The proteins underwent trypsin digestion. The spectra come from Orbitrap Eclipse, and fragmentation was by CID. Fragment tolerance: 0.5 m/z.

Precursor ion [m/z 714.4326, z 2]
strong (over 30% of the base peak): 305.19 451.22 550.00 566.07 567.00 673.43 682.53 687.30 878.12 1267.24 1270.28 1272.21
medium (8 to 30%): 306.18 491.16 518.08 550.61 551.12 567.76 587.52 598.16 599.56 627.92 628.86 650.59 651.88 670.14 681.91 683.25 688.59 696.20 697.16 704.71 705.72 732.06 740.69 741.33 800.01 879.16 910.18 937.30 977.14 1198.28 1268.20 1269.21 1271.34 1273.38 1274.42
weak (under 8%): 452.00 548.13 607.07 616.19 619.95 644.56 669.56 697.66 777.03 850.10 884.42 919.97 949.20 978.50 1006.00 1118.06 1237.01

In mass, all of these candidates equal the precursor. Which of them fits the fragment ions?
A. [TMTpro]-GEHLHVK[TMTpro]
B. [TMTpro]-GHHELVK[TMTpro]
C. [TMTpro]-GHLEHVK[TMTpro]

A
b and y ions matched to peaks: 9 for A, 4 for B and 6 for C.

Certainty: very likely, 95%
Assigned peaks:
mz,ion
451.22,y1
491.16,b2
550.00,y2
627.92,b3
628.86,b3 iso1
670.14,y3-17
687.30,y3
850.10,a5
878.12,b5
879.16,b5 iso1
937.30,y5
949.20,a6
977.14,b6